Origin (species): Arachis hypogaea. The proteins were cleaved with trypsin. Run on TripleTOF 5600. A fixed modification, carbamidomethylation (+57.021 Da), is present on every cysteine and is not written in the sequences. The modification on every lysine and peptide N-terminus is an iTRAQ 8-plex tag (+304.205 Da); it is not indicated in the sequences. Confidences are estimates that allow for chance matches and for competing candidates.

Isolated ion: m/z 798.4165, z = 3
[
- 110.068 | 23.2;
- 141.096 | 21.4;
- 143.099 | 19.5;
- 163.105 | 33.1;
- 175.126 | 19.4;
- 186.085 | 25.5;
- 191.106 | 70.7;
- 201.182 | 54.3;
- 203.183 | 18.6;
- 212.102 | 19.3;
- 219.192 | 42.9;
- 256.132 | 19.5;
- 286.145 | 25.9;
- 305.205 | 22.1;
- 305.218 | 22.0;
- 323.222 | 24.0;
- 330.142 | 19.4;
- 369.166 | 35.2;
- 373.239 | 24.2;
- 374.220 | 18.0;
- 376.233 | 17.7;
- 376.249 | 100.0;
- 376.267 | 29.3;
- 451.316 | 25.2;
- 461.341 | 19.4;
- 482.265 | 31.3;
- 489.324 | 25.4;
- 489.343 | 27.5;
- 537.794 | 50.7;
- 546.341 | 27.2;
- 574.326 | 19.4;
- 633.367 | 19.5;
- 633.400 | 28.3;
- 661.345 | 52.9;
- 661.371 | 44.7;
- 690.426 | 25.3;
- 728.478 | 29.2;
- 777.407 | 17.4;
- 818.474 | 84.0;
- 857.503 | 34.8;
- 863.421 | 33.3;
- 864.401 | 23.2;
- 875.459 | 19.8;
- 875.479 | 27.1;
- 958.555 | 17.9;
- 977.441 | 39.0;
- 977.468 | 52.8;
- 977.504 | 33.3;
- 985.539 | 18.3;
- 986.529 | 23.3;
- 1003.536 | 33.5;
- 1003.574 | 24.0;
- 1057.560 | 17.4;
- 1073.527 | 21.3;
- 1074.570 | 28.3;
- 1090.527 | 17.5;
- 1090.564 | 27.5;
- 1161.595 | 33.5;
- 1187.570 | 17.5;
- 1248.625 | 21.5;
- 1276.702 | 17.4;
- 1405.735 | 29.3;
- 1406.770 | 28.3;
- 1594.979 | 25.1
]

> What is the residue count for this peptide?
Its length is 22 residues.

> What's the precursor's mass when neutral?
Evaluating 3 × (m/z − 1.00728) gives 2392.228 Da.

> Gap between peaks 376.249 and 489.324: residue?
The gap amounts to 113.075; the matching residue is leucine or isoleucine (L/I) at residue mass 113.084.

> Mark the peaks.
  374.22 y3
  574.33 y5
  661.37 y6
  863.42 y8
  977.47 y9
  1090.56 y10
  1161.60 y11
  1248.63 y12
  376.25 b1
  489.32 b2
  818.47 b6
  875.48 b7
  1003.54 b8
  1074.57 b9
  1073.53 y10-NH3
  985.54 b8-H2O
  986.53 b8-NH3
  1057.56 b9-NH3
  461.34 a2
  330.14 internal GSGQ

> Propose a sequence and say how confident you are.
ALGSGQGQAASALNSDSSLQAR
Estimated probability: 99%
Other contenders: n/a

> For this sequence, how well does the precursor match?
Error in ppm: +1.1 (calculated m/z 798.4156).

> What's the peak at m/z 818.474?
The ion at m/z 818.474 is b6, corresponding to the first 6 residues (ALGSGQ), charge 1+.